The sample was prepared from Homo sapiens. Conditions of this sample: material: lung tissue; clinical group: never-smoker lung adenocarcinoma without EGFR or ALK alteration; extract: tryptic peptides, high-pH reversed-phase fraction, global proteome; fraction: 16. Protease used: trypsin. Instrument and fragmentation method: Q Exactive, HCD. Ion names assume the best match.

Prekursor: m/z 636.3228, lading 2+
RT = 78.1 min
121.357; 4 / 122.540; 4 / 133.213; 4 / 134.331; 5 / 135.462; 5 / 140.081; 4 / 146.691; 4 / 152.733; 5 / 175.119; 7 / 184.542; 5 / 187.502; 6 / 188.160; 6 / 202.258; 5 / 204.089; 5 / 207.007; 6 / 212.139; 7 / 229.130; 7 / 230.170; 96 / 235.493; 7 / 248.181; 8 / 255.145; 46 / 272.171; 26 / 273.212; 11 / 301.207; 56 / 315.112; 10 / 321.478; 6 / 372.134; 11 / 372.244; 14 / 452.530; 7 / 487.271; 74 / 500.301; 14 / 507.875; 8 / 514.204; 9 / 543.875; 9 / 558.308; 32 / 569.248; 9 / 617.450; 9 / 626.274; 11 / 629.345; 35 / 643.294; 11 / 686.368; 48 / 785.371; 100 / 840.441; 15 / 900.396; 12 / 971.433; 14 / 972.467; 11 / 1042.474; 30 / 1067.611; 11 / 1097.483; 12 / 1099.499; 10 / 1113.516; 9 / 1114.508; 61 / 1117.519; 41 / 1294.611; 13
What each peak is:
175.119 y(1)
230.170 tag ion
255.145 y(2)-NH3
272.171 y(2)
273.212 a(1)
301.207 b(1)
315.112 PGC[Carbamidomethyl] internal
372.134 GPGC[Carbamidomethyl] internal
372.244 b(2)
487.271 b(3)
558.308 b(4)
569.248 y(5)-NH3
626.274 y(6)-NH3
629.345 b(5)
643.294 y(6)
686.368 b(6)
785.371 y(8)
840.441 b(8)
900.396 y(9)
971.433 y(10)
Top hit: [TMT6plex]-AADAAGPGC[Carbamidomethyl]PR 0.99
Mods: a TMT 6/10/11-plex tag on the N-terminus and carbamidomethylation on C9 | Molecular formula: C49[13C]4H87N16[15N]O17S | Share of listed intensity explained: 64% | Backbone bonds with an ion: 9 of 10 | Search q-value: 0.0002 | Source protein: E3 ubiquitin-protein ligase RNF169 (RNF169, Q8NCN4) | Residues: 95-105 | Protein's organism: Homo sapiens | Neutral mass: 1270.631 Da